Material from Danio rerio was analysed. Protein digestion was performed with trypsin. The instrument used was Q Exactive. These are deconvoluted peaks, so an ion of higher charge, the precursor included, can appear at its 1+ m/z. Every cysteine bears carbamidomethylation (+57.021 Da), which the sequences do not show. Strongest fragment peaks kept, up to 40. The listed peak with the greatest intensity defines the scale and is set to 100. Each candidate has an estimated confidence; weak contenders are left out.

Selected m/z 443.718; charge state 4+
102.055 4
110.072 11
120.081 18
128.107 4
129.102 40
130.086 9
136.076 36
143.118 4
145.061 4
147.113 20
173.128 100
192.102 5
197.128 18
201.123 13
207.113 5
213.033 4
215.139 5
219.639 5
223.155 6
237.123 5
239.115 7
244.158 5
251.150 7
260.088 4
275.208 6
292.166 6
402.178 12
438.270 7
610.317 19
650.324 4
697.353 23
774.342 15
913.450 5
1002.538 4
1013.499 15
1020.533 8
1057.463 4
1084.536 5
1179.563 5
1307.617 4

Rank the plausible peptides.
#1 SLYTHISGDTSGDYKK (0.99)

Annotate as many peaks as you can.
147.11: y1 +K | 275.21: y2 +K | 438.27: y3 +Y | 219.64: y3++ | 610.32: y5 +GD | 697.35: y6 +S | 1057.46: y10 | 1307.62: y12 +HI | 201.12: b2 +SL | 129.10: y1-H2O | 130.09: y1-NH3 | 173.13: a2 | 145.06: internal SG | 223.16: internal HI-CO | 239.12: internal TH | 251.15: internal HI | 260.09: internal SGD | 292.17: internal YK | 402.18: internal YTH | 110.07: imm H | 136.08: imm Y

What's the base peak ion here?
The ion at m/z 173.128 is a2, corresponding to the first 2 residues (SL), charge 1+, minus CO.

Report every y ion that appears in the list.
y1, y2, y3, y5, y6, y10 and y12.